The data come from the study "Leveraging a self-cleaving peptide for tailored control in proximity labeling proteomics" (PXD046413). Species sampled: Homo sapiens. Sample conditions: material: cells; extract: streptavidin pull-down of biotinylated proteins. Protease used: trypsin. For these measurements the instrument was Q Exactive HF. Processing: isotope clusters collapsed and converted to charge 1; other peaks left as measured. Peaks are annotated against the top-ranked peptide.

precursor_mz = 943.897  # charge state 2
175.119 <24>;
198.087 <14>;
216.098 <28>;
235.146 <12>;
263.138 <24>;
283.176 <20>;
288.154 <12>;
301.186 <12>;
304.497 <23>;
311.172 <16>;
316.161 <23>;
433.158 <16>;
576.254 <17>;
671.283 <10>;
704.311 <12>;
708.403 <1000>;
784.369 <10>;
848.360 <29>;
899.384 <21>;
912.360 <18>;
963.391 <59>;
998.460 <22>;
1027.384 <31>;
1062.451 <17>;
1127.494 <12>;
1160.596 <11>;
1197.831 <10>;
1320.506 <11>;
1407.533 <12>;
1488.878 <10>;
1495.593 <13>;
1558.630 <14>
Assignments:
175.12  y1
912.36  y8
1027.38  y9
1558.63  y14
216.10  b3
576.25  y5-CH4SO
704.31  y6-CH4SO
848.36  y8-CH4SO
963.39  y9-CH4SO
899.38  y17-H2O^2+
198.09  b3-H2O
311.17  b4-H2O
Candidate: AGSISSEEVDGSQGNM(ox)M(ox)R
ID confidence: highly likely, 90%
Modified residues: oxidation on M16 and oxidation on M17
Elemental formula: C71H119N23O33S2
Theoretical neutral mass: 1885.7782 Da
Intensity explained: 18%
Cleavages seen: 5 of 17
Taxon: Homo sapiens
Precursor neutral mass: 1885.779 Da
Order taken from the database: A1-S3, S5-V9, G11-M17